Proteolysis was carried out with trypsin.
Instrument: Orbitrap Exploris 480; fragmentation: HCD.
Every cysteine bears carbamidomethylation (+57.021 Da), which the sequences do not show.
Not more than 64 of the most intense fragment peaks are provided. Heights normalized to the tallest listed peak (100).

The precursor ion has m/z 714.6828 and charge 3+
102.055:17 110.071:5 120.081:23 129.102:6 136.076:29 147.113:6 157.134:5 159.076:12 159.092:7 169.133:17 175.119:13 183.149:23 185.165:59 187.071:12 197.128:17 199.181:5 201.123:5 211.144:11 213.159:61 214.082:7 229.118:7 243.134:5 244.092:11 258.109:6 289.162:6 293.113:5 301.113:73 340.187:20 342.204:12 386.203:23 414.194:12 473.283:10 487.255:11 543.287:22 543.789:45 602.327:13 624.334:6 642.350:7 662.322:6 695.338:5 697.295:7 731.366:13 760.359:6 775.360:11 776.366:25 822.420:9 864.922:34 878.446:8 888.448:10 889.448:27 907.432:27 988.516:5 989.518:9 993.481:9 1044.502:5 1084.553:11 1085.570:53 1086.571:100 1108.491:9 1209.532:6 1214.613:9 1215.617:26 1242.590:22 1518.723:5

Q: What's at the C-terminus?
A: Lysine, K.

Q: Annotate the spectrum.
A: 147.113: y1 +K | 697.295: y5 | 907.432: y7 +PI | 1242.590: y10 +PTH | 695.338: y11 2+ +F | 864.922: y14 2+ +PIE | 187.071: b2 +DA | 244.092: b3 +G | 301.113: b4 +G | 414.194: b5 +I | 624.334: b7 +PI | 129.102: y1-H2O | 159.076: a2 | 386.203: a5 | 340.187: int. PIE | 487.255: int. PIEF | 102.055: Imm-E | 110.071: Imm-H | 120.081: Imm-F

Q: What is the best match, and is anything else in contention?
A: DAGGIPIEFPTHPIFENCK - firm
Probably mixed in: QEALSLYETDDFEEALNR, 3+, precursor 715.00. Ions: 175.119: y1 | 258.109: b2 | 289.162: y2 | 473.283: y4 | 602.327: y5 | 731.366: y6 | 1108.491: y9 | 1209.532: y10